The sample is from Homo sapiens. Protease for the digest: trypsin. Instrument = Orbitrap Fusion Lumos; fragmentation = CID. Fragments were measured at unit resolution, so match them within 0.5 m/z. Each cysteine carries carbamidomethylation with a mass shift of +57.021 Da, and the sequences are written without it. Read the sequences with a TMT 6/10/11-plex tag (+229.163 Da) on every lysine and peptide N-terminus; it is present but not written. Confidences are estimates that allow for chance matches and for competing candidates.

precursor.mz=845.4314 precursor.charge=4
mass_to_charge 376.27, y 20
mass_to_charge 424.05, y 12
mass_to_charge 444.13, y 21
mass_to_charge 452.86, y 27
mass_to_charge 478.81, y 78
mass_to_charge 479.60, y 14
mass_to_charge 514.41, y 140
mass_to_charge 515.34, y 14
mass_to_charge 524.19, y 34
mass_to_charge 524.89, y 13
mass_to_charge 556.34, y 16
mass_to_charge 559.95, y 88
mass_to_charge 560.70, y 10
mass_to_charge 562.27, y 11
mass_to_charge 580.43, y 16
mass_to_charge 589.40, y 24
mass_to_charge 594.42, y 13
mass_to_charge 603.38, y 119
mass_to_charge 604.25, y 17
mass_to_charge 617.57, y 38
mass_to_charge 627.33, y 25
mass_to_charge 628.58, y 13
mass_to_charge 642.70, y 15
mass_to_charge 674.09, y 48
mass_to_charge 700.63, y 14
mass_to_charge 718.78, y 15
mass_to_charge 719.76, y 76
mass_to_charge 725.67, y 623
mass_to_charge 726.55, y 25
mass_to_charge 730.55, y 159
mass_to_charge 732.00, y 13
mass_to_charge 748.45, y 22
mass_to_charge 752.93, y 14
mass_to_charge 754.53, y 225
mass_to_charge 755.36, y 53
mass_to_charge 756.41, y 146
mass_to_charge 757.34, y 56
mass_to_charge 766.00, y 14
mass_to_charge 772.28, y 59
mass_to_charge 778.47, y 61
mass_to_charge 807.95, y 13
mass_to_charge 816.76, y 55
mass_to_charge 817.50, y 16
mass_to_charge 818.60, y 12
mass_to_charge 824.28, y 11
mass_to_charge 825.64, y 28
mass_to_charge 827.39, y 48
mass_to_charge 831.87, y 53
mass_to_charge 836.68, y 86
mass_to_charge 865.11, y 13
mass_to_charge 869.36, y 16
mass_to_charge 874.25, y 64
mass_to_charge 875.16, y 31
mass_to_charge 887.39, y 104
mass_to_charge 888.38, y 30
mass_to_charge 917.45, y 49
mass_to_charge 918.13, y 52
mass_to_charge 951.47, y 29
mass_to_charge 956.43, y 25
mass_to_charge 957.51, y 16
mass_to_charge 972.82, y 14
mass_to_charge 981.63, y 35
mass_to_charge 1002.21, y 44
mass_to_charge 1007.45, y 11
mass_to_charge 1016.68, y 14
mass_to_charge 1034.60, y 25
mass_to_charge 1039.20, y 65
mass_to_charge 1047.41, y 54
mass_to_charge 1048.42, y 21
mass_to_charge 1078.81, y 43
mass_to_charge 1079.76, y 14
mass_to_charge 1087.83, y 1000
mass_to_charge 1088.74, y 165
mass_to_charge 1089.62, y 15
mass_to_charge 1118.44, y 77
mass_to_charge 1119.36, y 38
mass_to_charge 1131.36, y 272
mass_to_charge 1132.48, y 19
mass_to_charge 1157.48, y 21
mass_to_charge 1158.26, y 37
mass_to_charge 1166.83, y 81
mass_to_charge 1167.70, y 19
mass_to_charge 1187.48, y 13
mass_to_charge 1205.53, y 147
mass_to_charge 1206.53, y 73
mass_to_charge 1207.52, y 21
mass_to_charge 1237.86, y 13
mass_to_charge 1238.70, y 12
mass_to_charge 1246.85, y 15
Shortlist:
* YYAEMCASPDQSDTALLEEELKK: firm
PTMs: only the fixed ones
Chemical formula: C139[13C]12H239N30[15N]3O49S2
Matched intensity: 62%
Bonds covered: 9 of 22
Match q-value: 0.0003
Protein match: Glucose 1,6-bisphosphate synthase (PGM2L1, Q6PCE3)
Position in protein: 578-600
Precursor neutral mass: 3377.696 Da
Order taken from the database: Y1-A3, Q11-A15, L16-K23
Annotated peaks: 559.95 b7++, 603.38 b8++, 627.33 b3+, 725.67 y15+++, 730.55 y8++, 754.53 y16+++, 756.41 b4+, 757.34 b4+ isotope, 887.39 b5+, 888.38 b5+ isotope, 981.63 y13++, 1039.20 y14++, 1047.41 b6+, 1048.42 b6+ isotope, 1087.83 y15++, 1118.44 b7+, 1119.36 b7+ isotope, 1131.36 y16++, 1166.83 y17++, 1205.53 b8+, 1206.53 b8+ isotope